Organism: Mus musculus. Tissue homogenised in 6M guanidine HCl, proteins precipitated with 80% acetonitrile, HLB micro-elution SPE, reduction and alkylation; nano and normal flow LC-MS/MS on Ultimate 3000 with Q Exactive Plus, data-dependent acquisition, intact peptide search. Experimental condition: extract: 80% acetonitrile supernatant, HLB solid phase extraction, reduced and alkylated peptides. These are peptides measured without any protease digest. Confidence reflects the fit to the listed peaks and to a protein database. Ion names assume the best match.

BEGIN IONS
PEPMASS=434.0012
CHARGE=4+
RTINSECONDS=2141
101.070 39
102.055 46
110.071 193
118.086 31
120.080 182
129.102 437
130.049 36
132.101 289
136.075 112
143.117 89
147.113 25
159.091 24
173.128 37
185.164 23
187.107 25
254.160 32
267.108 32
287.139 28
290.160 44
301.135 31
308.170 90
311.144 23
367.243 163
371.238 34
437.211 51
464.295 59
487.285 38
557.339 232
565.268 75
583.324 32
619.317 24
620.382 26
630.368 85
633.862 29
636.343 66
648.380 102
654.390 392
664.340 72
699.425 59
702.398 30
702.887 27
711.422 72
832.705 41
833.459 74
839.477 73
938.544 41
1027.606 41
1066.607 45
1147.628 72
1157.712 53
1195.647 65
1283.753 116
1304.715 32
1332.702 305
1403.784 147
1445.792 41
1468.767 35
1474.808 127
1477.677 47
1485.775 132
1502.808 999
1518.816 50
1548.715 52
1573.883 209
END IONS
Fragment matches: [(132.101, "y1+"), (308.170, "b3+"), (437.211, "b4+"), (565.268, "b5+"), (664.340, "b6+"), (1147.628, "b10+"), (1445.792, "b13+"), (1502.808, "b14+"), (290.160, "b3-H2O+"), (1485.775, "b14-NH3+"), (143.117, "a2+"), (636.343, "a6+"), (1474.808, "a14+"), (101.070, "imm. Q"), (102.055, "imm. E"), (110.071, "imm. H")]
Shortlist: {"GIHEQVQKARLQGGVL": "near certain"}
Modified residues: none
Molecular formula: C75H129N25O22
Monoisotopic mass: 1731.9744 Da
Error: +0.7 ppm
Explained intensity: 38%
Bond coverage: 8 of 15
Protein match: Lysosomal acid phosphatase (Acp2, P24638)
Protein positions: 245-260
Observed mass: 1731.976 Da